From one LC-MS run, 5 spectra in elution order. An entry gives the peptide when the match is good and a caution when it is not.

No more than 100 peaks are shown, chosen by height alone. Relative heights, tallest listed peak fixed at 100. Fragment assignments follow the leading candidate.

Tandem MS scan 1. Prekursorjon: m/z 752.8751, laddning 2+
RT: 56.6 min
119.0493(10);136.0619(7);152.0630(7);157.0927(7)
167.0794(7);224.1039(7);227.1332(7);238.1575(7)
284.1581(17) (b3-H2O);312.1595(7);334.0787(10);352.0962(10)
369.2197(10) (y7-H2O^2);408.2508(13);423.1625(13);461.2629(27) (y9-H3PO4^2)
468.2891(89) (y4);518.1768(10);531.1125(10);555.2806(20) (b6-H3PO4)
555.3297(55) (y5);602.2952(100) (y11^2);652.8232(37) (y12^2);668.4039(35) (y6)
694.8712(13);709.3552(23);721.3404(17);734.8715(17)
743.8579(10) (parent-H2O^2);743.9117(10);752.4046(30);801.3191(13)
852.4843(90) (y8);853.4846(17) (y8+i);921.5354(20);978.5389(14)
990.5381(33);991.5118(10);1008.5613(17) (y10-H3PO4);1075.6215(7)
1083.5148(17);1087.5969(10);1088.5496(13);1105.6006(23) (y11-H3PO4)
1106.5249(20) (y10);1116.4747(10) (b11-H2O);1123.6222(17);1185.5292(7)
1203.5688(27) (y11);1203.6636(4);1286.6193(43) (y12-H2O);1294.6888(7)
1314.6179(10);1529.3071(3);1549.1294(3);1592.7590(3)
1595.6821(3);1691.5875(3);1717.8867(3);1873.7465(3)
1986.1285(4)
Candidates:
1) ISTPSS[+79.9663]PSLSPPVR (confidence 95%)
Precursor neutral mass: 1503.736 Da
Residues whose order the peaks leave open: I1-S2, S5-S6, P7-S8, P11-R14

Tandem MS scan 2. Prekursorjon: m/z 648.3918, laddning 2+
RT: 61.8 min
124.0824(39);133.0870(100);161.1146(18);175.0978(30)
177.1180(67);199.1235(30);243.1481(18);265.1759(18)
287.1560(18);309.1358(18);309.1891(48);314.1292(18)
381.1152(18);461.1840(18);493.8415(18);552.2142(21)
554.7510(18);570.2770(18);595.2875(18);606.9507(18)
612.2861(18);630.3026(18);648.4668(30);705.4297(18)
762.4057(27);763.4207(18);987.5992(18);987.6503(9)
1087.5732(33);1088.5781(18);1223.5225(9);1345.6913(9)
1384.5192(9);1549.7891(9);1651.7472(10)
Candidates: unknown
Precursor neutral mass: 1294.769 Da

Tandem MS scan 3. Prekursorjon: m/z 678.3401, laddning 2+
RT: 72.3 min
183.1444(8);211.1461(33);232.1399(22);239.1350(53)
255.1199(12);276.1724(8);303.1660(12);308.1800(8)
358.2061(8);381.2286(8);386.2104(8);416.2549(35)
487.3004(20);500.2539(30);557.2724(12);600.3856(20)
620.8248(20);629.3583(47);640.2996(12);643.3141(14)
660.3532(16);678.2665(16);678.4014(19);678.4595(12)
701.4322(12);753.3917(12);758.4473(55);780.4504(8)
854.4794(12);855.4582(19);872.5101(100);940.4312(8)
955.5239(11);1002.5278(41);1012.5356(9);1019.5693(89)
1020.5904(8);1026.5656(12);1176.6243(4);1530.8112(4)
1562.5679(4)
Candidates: not identified
Precursor neutral mass: 1354.666 Da

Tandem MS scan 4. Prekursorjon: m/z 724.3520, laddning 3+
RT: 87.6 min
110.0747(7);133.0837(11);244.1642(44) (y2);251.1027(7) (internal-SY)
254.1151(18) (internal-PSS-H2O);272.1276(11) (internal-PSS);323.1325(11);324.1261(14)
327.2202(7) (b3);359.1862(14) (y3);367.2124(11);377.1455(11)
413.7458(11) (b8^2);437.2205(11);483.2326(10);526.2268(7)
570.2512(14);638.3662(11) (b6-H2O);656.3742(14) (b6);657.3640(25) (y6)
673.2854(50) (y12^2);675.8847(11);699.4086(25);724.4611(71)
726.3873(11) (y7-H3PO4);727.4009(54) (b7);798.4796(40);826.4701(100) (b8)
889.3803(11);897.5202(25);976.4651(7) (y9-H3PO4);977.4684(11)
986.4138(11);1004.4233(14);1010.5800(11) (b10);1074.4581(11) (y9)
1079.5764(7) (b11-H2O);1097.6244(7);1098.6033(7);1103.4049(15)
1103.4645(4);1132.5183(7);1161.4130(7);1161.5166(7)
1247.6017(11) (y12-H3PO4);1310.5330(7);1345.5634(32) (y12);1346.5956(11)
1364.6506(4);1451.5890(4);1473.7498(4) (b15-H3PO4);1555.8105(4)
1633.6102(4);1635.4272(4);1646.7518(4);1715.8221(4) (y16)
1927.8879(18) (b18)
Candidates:
1) GRLELSAVPSSYSS[+79.9663]GQLDPK (confidence 50%)
2) GRLELSAVPSSYS[+79.9663]SGQLDPK (confidence 30%)
3) GRLELSAVPSSY[+79.9663]SSGQLDPK (confidence 15%)
Too few site-determining ions to place the modification firmly.
Precursor neutral mass: 2170.034 Da

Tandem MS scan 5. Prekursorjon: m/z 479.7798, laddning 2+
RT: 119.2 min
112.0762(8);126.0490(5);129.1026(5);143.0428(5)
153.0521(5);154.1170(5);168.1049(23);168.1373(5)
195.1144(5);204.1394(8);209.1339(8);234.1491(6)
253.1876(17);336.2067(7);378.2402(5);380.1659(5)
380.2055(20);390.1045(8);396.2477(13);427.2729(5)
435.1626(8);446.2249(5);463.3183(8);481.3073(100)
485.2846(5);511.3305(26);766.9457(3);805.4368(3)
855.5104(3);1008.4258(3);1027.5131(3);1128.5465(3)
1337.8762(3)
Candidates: no confident match
Precursor neutral mass: 957.545 Da

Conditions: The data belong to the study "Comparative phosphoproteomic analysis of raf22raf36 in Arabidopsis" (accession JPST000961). Derived from Arabidopsis thaliana. The study examines how the Raf-like kinases Raf36 and Raf22, which act downstream of SnRK2 kinases, shape abscisic acid (ABA) signalling in Arabidopsis. Phosphoproteomes of wild-type and raf22raf36-1 double mutant plants were compared to find proteins phosphorylated downstream of these kinases. Peptides were produced with trypsin as the protease. The mass spectrometer used for acquisition was TripleTOF 5600.